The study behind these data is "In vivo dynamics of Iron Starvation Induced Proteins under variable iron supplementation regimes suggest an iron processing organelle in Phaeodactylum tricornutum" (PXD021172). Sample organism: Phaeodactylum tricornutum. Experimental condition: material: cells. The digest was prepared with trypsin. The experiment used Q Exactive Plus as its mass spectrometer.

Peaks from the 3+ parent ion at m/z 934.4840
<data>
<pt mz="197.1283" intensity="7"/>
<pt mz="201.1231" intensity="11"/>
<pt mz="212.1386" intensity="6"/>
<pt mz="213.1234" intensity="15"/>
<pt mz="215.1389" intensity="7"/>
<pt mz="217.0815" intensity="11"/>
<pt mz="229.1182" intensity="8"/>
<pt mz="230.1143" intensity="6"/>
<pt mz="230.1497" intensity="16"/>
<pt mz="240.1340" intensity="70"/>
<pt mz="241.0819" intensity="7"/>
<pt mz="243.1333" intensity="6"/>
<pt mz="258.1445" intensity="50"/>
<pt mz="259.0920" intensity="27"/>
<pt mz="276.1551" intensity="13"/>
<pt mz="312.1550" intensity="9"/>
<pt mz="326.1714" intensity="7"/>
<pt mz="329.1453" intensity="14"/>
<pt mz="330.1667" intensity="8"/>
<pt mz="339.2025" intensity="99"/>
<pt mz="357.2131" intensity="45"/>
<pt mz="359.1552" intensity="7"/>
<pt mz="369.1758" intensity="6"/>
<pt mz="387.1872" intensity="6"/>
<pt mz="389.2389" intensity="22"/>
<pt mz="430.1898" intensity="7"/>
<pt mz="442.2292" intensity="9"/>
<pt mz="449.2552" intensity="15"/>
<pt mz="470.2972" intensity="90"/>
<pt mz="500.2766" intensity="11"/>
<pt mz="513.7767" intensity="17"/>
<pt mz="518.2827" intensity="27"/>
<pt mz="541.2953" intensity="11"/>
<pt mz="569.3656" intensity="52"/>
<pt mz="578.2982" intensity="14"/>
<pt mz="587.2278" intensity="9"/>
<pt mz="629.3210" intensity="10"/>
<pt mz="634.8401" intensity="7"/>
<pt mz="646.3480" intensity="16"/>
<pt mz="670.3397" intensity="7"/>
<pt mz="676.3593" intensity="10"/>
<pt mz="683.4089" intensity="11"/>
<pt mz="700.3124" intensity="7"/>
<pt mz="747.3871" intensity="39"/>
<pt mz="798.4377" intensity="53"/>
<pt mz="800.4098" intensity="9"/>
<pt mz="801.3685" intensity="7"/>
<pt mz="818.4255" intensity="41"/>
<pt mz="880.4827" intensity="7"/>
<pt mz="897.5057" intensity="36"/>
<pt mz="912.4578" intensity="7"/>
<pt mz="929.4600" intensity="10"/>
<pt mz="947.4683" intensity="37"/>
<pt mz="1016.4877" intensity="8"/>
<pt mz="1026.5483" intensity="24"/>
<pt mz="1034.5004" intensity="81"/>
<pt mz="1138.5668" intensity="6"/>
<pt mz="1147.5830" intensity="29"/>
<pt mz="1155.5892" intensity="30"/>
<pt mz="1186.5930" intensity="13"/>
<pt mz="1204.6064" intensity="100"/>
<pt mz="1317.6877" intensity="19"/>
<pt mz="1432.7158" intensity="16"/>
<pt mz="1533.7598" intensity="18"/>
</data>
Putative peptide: (cam)-VTVLVNDVEELTDIGLSEATQELEK
Conf.: 0.75
Annotation: 276.1551 is y2+, 389.2389 is y3+, 518.2827 is y4+, 747.3871 is y6+, 818.4255 is y7+, 947.4683 is y8+, 1034.5004 is y9+, 1147.5830 is y10+, 1204.6064 is y11+, 1317.6877 is y12+, 1432.7158 is y13+, 1533.7598 is y14+, 258.1445 is b2+, 357.2131 is b3+, 470.2972 is b4+, 569.3656 is b5+, 683.4089 is b6+, 798.4377 is b7+, 897.5057 is b8+, 1026.5483 is b9+, 1155.5892 is b10+, 500.2766 is y4-H2O+, 800.4098 is y7-H2O+, 929.4600 is y8-H2O+, 1016.4877 is y9-H2O+, 1186.5930 is y11-H2O+, 240.1340 is b2-H2O+, 339.2025 is b3-H2O+, 880.4827 is b8-NH3+, 1138.5668 is b10-NH3+, 230.1497 is a2+, 197.1283 is internal-LT-H2O, 201.1231 is internal-TV, 215.1389 is internal-LT, 217.0815 is internal-TD, 229.1182 is internal-VE, 230.1143 is internal-TQ, 241.0819 is internal-EE-H2O, 243.1333 is internal-EL, 259.0920 is internal-EE, 312.1550 is internal-LTD-H2O, 329.1453 is internal-VND, 330.1667 is internal-LTD, 359.1552 is internal-TQE, 387.1872 is internal-TDIG, 430.1898 is internal-EATQ, 442.2292 is internal-LVND